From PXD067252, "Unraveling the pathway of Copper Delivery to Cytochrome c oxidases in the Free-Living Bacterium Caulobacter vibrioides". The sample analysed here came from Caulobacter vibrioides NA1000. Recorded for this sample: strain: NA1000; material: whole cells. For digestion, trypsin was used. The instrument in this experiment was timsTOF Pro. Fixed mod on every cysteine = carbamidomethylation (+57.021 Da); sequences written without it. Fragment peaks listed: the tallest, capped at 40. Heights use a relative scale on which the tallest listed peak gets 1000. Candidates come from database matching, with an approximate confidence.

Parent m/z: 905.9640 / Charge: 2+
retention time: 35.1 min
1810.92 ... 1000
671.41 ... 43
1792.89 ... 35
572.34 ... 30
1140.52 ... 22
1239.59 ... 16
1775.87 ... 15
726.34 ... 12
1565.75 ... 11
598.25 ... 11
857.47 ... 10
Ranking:
1. PQENEKDLADVPQTVK, 90%
Molecular formula: C77H127N21O29 | Calculated monoisotopic mass: 1809.9109 Da | Explained intensity: 96% | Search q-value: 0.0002 | Source protein: Lon protease (lon, B8GX12) | Location: 732-747 | Organism: Caulobacter vibrioides | Measured neutral mass: 1809.913 Da | Termini: one end was not made by the enzyme | Order not fixed by the main ion series: P1-E5, D7-L8, A9-D10, P12-T14, V15-K16
Fragment matches: 572.34 is y5 | 598.25 is b5 | 671.41 is y6 | 726.34 is b6 | 857.47 is y8 | 1140.52 is b10 | 1239.59 is b11 | 1565.75 is b14 | 1810.92 is parent